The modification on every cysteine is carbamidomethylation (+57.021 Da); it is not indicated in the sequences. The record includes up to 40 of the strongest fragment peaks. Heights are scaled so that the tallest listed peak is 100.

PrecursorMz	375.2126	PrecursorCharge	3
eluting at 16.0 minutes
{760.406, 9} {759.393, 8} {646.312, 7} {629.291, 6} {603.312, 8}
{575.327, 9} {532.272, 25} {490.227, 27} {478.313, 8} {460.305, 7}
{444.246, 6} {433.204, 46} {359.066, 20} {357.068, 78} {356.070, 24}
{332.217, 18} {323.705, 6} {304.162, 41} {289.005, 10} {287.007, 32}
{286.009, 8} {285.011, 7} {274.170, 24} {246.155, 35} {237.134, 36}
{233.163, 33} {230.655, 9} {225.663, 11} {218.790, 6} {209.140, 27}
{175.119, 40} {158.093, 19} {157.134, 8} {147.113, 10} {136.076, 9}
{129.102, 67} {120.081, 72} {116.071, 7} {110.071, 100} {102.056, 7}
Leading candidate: HVKLNVEER (very strong, 99%)
Mods: none
Molecular formula: C48H82N16O15
Precursor mass error: +1.3 ppm
Explained intensity: 43%
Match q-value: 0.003
Source protein: Ephrin type-A receptor 2 (EPHA2, P29317)
Position in protein: 160-168
Protein's organism: Homo sapiens
Explained peaks:
{760.406, 9}[?] {759.393, 8}[y6] {646.312, 7}[y5] {629.291, 6}[y5-NH3] {603.312, 8}[?]
{575.327, 9}[b5-NH3] {532.272, 25}[y4] {490.227, 27}[?] {478.313, 8}[b4] {460.305, 7}[b4-H2O]
{444.246, 6}[y7++] {433.204, 46}[y3] {359.066, 20}[?] {357.068, 78}[?] {356.070, 24}[?]
{332.217, 18}[?] {323.705, 6}[?] {304.162, 41}[y2] {289.005, 10}[?] {287.007, 32}[?]
{286.009, 8}[?] {285.011, 7}[?] {274.170, 24}[?] {246.155, 35}[?] {237.134, 36}[b2]
{233.163, 33}[?] {230.655, 9}[b4-H2O++] {225.663, 11}[?] {218.790, 6}[?] {209.140, 27}[a2]
{175.119, 40}[y1] {158.093, 19}[y1-NH3] {157.134, 8}[?] {147.113, 10}[?] {136.076, 9}[?]
{129.102, 67}[?] {120.081, 72}[?] {116.071, 7}[?] {110.071, 100}[Imm-H] {102.056, 7}[Imm-E]

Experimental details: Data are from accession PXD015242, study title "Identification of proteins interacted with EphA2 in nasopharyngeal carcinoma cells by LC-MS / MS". Taxonomy: Homo sapiens. Conditions of this sample: strain: 5-8F nasopharyngeal carcinoma cell line; material: cell lysate; health: nasopharyngeal carcinoma; extract: anti-EphA2 co-immunoprecipitate, SDS-PAGE in-gel tryptic digest. Proteins were digested with trypsin. The fragmentation method was HCD, and the measurements were made on Q Exactive.